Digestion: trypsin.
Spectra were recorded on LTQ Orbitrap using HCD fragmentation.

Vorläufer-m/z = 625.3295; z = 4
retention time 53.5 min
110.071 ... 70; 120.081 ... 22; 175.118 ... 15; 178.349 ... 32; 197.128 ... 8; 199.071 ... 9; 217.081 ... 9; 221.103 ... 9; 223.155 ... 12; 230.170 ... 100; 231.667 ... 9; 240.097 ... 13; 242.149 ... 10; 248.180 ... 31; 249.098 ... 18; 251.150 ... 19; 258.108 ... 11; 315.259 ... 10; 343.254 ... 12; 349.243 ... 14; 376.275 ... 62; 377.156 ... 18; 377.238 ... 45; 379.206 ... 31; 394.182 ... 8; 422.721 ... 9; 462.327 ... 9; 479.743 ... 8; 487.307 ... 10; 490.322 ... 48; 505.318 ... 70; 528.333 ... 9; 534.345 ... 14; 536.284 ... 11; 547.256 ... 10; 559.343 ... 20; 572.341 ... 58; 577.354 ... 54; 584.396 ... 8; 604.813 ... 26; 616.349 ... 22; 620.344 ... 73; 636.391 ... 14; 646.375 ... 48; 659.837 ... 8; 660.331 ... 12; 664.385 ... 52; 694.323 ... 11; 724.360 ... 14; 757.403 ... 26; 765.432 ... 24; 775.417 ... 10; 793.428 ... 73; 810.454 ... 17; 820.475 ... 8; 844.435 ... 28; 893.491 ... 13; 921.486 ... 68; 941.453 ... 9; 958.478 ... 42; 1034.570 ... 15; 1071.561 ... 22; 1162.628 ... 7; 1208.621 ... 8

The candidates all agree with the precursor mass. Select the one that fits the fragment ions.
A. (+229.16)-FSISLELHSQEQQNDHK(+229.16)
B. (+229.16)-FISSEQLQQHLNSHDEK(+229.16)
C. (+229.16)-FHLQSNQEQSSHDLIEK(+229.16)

(+229.16)-FISSEQLQQHLNSHDEK(+229.16), option B.

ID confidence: 99%
Labelled peaks: 230.17 = intact tag; 620.34 = y3+; 793.43 = b5+; 110.07 = immonium H; 505.32 = y2+; 921.49 = b6+; 376.28 = y1+; 577.35 = b3+; 664.39 = b4+; 490.32 = b2+; 646.38 = b4-H2O+; 377.24 = b1+; 958.48 = y6+; 379.21 = y4++; 844.44 = y5+; 757.40 = y4+; 604.81 = y8++; 765.43 = a5+; 1071.56 = y7+; 120.08 = immonium F; 559.34 = b3-H2O+; 251.15 = int. HL; 1034.57 = b7+; 349.24 = a1+; 636.39 = a4+; 724.36 = y10-NH3++; 893.49 = a6+; 240.10 = int. EQ-H2O; 223.16 = int. HL-CO; 660.33 = y9-NH3++; 258.11 = int. EQ; 536.28 = y7++; 775.42 = b5-H2O+; 242.15 = int. QL; 487.31 = y2-H2O+; 462.33 = a2+; 217.08 = int. SE; 941.45 = y6-NH3+; 199.07 = int. SE-H2O; 422.72 = y5++; 479.74 = y6++; 1208.62 = y8+; 394.18 = int. QQH; 659.84 = y9-H2O++; 1162.63 = b8+